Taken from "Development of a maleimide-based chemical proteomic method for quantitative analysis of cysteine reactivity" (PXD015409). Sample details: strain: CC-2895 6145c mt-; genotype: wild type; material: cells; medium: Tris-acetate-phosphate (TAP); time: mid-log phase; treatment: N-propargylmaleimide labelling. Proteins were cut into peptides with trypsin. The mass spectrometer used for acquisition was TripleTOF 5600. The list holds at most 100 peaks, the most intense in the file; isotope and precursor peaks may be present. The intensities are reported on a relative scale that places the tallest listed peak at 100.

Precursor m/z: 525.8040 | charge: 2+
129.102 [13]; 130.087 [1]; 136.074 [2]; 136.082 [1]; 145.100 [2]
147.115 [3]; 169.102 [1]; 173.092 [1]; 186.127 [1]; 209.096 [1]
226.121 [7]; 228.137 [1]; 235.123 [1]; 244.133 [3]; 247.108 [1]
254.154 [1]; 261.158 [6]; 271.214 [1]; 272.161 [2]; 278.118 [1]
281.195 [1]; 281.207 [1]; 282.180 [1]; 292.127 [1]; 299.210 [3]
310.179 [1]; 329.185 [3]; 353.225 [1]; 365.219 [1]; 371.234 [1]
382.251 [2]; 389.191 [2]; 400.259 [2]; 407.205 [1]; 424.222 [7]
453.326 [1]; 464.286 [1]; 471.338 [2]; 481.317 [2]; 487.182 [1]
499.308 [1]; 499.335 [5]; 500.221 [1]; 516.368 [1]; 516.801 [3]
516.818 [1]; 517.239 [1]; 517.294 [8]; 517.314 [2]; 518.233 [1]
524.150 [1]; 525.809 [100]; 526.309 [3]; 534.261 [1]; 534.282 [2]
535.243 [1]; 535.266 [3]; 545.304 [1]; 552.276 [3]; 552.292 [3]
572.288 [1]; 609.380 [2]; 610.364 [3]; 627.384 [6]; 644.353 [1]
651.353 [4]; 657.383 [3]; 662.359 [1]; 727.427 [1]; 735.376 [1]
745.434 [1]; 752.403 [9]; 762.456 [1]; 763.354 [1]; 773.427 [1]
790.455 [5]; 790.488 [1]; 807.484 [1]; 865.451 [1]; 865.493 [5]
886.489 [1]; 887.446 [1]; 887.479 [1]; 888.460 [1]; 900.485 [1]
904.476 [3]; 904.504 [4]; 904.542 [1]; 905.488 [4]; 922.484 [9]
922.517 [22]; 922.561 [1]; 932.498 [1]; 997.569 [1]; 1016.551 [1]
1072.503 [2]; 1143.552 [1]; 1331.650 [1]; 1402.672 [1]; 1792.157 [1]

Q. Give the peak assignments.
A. 147.12 y1, 261.16 y2, 424.22 y3, 552.28 y4, 651.35 y5, 752.40 y6, 865.49 y7, 922.52 y8, 186.13 b2, 299.21 b3, 400.26 b4, 499.34 b5, 627.38 b6, 790.46 b7, 904.50 b8, 129.10 y1-H2O, 130.09 y1-NH3, 244.13 y2-NH3, 535.27 y4-NH3, 735.38 y6-NH3, 905.49 y8-NH3, 169.10 b2-NH3, 281.20 b3-H2O, 282.18 b3-NH3, 382.25 b4-H2O, 481.32 b5-H2O, 609.38 b6-H2O, 610.36 b6-NH3, 773.43 b7-NH3, 886.49 b8-H2O, 887.48 b8-NH3, 271.21 a3, 762.46 a7, 516.80 precursor-H2O++, 517.29 precursor-NH3++, 525.81 precursor++, 228.14 int VQ, 254.15 int GLT-H2O, 272.16 int GLT, 278.12 int YN, 329.19 int TVQ, 371.23 int GLTV, 136.07 imm(Y), 526.31 precursor++ isotope

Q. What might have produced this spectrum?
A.
- KGLTVQYNK (confidence 0.99)

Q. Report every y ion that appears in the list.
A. y1, y2, y3, y4, y5, y6, y7 and y8.

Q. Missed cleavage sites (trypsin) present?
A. 1 missed, following K1.

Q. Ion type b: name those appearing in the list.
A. b2, b3, b4, b5, b6, b7 and b8.

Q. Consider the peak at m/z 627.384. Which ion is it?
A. The peak at m/z 627.384 is b6: the first 6 residues (KGLTVQ), charge 1+.